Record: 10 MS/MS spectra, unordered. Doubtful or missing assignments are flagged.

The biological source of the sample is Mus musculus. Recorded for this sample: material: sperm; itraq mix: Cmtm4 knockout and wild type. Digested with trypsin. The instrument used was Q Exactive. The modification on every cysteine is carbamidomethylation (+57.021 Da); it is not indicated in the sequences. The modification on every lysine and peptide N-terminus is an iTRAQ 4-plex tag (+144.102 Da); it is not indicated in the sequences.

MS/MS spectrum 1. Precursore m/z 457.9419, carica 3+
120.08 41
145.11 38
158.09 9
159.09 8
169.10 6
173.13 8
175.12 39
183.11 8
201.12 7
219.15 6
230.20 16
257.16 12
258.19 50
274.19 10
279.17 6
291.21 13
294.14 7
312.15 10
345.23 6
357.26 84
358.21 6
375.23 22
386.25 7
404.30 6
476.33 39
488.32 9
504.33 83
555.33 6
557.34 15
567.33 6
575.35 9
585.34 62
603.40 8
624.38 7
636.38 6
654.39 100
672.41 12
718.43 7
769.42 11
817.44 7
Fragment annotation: 175.12 y1, 274.19 y2, 375.23 y3, 488.32 y4, 557.34 y5, 279.17 y5^2, 654.39 y6, 769.42 y7, 258.19 b1, 357.26 b2, 504.33 b3, 603.40 b4, 718.43 b5, 158.09 y1-17, 257.16 y2-17, 358.21 y3-17, 636.38 y6-18, 230.20 a1, 476.33 a3, 173.13 TV-28 internal, 183.11 S[-18.0106]L internal, 201.12 TV internal, 312.15 VDP internal, 120.08 imm. F, 145.11 whole tag
Candidate: IVFVDPS[-18.0106]LTVR
Reliability: probable
Modifications: dehydration on S7
Calculated monoisotopic mass: 1370.8044 Da
Error: -0.4 ppm
Explained intensity: 79%
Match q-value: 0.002
Protein's organism: Mus musculus
Measured neutral mass: 1370.804 Da
Order not fixed by the main ion series: none

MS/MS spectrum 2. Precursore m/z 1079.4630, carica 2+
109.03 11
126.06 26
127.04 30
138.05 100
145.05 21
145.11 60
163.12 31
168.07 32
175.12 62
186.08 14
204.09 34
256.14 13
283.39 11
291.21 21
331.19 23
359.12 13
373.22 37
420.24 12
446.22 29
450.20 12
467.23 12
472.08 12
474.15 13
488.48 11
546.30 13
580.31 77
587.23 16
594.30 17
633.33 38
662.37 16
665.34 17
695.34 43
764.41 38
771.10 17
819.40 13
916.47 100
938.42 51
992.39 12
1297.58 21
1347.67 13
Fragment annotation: 175.12 y1, 467.23 y3, 580.31 y4, 695.34 y5, 938.42 y7, 1297.58 y10, 331.19 b1, 446.22 b2, 992.39 b7, 450.20 y3-17, 359.12 NED internal, 474.15 DQDD internal, 145.11 whole tag
Candidate: WN[+0.9840]GNEDMIDQDDLYER
Reliability: confident
Modifications: deamidation on N2
Calculated monoisotopic mass: 2156.9079 Da
Error: +1.7 ppm
Explained intensity: 37%
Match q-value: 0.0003
Protein's organism: Mus musculus
Measured neutral mass: 2156.911 Da
Order not fixed by the main ion series: G3-D6, I8-D9, Q10-D11, Y14-E15

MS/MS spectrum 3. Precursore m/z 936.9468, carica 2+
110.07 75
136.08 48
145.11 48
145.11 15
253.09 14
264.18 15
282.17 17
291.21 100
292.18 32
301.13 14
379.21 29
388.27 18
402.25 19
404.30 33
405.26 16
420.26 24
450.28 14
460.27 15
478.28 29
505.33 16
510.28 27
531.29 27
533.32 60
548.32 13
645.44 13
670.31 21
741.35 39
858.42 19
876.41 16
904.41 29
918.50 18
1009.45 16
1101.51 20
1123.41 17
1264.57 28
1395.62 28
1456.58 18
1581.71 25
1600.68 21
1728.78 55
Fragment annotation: 291.21 y1, 1101.51 y8, 1264.57 y9, 1395.62 y10, 1581.71 y12, 292.18 b1, 379.21 b2, 478.28 b3, 402.25 y2-17, 460.27 b3-18, 264.18 a1, 450.28 a3, 136.08 imm. Y
Candidate: FSVMYNEQMASQK plus a sodium ion in place of a proton (+21.982 Da), site not determined
Reliability: probable
Protein's organism: Mus musculus
Measured neutral mass: 1871.879 Da

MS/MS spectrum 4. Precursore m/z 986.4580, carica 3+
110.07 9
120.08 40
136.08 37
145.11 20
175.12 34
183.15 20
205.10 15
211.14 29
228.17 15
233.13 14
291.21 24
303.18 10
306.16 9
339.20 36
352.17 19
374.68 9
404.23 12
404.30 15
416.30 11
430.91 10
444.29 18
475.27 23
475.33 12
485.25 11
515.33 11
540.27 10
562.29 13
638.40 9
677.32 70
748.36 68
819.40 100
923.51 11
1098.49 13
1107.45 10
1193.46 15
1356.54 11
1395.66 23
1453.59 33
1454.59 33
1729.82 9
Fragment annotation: 175.12 y1, 485.25 y3, 1193.46 y10, 1356.54 y11, 1453.59 y12, 303.18 b2, 404.23 b3, 475.27 b4, 562.29 b5, 677.32 b6, 748.36 b7, 819.40 b8, 183.15 PL-28 internal, 211.14 PL internal, 339.20 PLQ internal, 120.08 imm. F, 136.08 imm. Y, 145.11 whole tag, 1454.59 y12 isotope
Candidate: SATASDAAPLQYLAPYSGCSMGEYFR
Reliability: probable
Modifications: only the fixed ones
Calculated monoisotopic mass: 2956.3493 Da
Error: +1.0 ppm
Explained intensity: 69%
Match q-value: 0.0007
Protein's organism: Mus musculus
Measured neutral mass: 2956.352 Da
Order not fixed by the main ion series: S1-A2, P9-A14, S17-E23, Y24-F25

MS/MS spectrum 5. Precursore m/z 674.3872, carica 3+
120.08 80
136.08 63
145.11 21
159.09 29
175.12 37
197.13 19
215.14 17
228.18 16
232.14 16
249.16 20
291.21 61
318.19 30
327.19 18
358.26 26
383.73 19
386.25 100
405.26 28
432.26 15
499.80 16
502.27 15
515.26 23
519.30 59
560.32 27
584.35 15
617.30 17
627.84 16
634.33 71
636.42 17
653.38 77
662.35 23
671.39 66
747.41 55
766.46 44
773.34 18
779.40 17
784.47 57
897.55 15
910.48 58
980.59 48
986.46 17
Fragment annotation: 291.21 y1, 405.26 y2, 519.30 y3, 634.33 y4, 747.41 y5, 910.48 y6, 386.25 b3, 584.35 b5, 671.39 b6, 784.47 b7, 897.55 b8, 502.27 y3-17, 617.30 y4-17, 653.38 b6-18, 766.46 b7-18, 980.59 b9-18, 358.26 a3, 197.13 LT-18 internal, 215.14 LT internal, 136.08 imm. Y, 145.11 whole tag
Candidate: AGLPTSLLTLYLDNNK
Reliability: confident
Modifications: only the fixed ones
Calculated monoisotopic mass: 2020.1448 Da
Error: -2.5 ppm
Explained intensity: 67%
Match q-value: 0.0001
Protein's organism: Mus musculus
Measured neutral mass: 2020.140 Da
Order not fixed by the main ion series: A1-L3, P4-T5, T9-L10

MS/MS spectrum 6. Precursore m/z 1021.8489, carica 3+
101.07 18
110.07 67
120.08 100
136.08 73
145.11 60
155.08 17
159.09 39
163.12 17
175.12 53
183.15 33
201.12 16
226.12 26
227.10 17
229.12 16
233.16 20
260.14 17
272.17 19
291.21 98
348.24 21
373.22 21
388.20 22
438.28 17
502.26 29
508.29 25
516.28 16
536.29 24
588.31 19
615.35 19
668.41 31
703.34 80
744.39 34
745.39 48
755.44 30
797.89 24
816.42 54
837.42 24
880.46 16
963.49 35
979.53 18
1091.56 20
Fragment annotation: 175.12 y1, 272.17 y2, 668.41 y6, 755.44 y7, 979.53 y9, 388.20 b2, 588.31 b4, 703.34 b5, 816.42 b6, 963.49 b7, 201.12 SI internal, 229.12 ID internal, 101.07 imm. Q, 110.07 imm. H, 120.08 imm. F, 136.08 imm. Y, 145.11 whole tag
Candidate: QDSIDLFLGNYSVDELESHSPLSVPR selected as M+2
Reliability: probable
Modifications: only the fixed ones
Calculated monoisotopic mass: 3060.5162 Da
Explained intensity: 53%
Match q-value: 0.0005
Protein's organism: Mus musculus
Measured neutral mass: 3062.525 Da (M+2 peak)
Order not fixed by the main ion series: Q1-D2, S3-I4, L8-E17, S18-H19, P21-V24

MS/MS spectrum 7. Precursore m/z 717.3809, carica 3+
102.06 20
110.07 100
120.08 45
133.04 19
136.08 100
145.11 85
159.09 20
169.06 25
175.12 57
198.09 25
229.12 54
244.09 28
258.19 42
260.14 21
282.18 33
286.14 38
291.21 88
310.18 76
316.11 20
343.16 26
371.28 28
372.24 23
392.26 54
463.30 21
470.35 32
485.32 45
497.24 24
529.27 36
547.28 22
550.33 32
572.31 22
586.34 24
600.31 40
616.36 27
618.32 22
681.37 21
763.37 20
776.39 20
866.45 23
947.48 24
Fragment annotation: 291.21 y1, 392.26 y2, 463.30 y3, 550.33 y4, 681.37 y5, 866.45 y7, 258.19 b1, 372.24 b2, 485.32 b3, 616.36 b4, 776.39 b5, 110.07 imm. H, 133.04 imm. C(cam), 145.11 whole tag
Candidate: INIMCIGHSLNAMSATK selected as M+1
Reliability: confident
Modifications: only the fixed ones
Calculated monoisotopic mass: 2148.1097 Da
Explained intensity: 41%
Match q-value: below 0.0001
Protein's organism: Mus musculus
Measured neutral mass: 2149.121 Da (M+1 peak)
Order not fixed by the main ion series: I6-L10, N11-A12

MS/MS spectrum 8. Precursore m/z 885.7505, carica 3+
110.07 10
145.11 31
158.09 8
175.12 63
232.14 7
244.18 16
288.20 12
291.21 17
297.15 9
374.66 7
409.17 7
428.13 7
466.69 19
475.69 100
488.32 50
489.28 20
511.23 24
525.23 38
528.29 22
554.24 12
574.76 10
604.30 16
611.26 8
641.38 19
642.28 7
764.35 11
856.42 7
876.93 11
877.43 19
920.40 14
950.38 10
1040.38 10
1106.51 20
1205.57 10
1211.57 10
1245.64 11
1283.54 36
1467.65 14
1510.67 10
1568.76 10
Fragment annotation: 175.12 y1, 489.28 y4, 604.30 y5, 920.40 y8, 1106.51 y10, 1205.57 y11, 554.24 b3, 611.26 b4, 374.66 b5^2, 950.38 b7, 475.69 b7^2, 525.23 b8^2, 574.76 b9^2, 158.09 y1-17, 409.17 b6-18^2, 466.69 b7-18^2, 110.07 imm. H, 145.11 whole tag
Candidate: YMN[+0.9840]GHSDVVMGLVSVNSDDLNSR selected as M+1
Reliability: probable
Modifications: deamidation on N3
Calculated monoisotopic mass: 2653.2234 Da
Explained intensity: 54%
Protein's organism: Mus musculus
Measured neutral mass: 2654.230 Da (M+1 peak)
Order not fixed by the main ion series: Y1-N3, S6-D7, M10-L12, S14-V15, N16-D18, L20-S22

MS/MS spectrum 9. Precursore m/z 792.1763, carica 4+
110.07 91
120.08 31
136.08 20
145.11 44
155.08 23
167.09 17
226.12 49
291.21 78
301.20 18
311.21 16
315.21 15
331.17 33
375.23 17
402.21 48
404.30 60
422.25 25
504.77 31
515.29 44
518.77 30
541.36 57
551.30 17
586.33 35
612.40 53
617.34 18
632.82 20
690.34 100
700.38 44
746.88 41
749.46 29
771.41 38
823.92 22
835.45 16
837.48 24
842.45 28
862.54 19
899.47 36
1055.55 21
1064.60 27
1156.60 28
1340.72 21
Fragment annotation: none made
Candidate: unassigned
Measured neutral mass: 3164.676 Da

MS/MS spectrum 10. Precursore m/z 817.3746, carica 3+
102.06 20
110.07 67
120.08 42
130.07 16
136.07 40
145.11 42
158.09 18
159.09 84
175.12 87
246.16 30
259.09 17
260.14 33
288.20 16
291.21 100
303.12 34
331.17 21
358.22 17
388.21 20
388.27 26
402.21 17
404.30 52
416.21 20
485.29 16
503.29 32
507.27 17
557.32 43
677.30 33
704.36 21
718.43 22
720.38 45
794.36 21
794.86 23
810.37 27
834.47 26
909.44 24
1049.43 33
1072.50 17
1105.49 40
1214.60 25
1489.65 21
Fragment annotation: 175.12 y1, 557.32 y4, 720.38 y5, 1214.60 y9, 388.21 b2, 677.30 b5, 1049.43 b8, 158.09 y1-17, 102.06 imm. E, 110.07 imm. H, 136.07 imm. Y, 159.09 imm. W, 145.11 whole tag
Candidate: GWSSDENEWDEHLYPVWR selected as M+1
Reliability: probable
Modifications: only the fixed ones
Calculated monoisotopic mass: 2448.0893 Da
Explained intensity: 43%
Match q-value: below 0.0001
Protein's organism: Mus musculus
Measured neutral mass: 2449.102 Da (M+1 peak)
Order not fixed by the main ion series: G1-W2, S3-D5, E6-E8, D10-L13, P15-W17